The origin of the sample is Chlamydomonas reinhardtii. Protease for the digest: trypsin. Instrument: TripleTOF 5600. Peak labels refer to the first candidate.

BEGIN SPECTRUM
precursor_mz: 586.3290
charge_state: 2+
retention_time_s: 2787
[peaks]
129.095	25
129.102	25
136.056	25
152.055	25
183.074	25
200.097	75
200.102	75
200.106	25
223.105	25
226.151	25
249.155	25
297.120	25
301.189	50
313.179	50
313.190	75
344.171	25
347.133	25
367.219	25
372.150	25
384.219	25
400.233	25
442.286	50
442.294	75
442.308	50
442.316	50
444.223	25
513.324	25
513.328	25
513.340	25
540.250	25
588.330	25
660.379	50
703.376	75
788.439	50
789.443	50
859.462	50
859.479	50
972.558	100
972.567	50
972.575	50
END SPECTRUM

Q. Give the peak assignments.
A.
972.56 → y9
200.10 → b2
313.19 → b3
442.31 → y4
660.38 → y6
788.44 → y7
789.44 → y7 isotope
859.48 → y8
129.10 → y1-H2O
183.07 → b2-NH3
384.22 → b4
513.34 → y5

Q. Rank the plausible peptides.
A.
1. AQLAQM(ox)APVVK, near certain

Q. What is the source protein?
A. GPR1/FUN34/yaaH family protein (CHLRE_17g702900v5, A0A2K3CP17), residues 22 to 32.

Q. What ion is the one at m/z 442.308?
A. mz=442.308; ion=y4; description=the last 4 residues (PVVK), charge 1+

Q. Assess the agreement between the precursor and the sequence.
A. Calculation gives m/z 586.3288, hence an error of +0.3 ppm.

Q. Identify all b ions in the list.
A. b2, b3 and b4.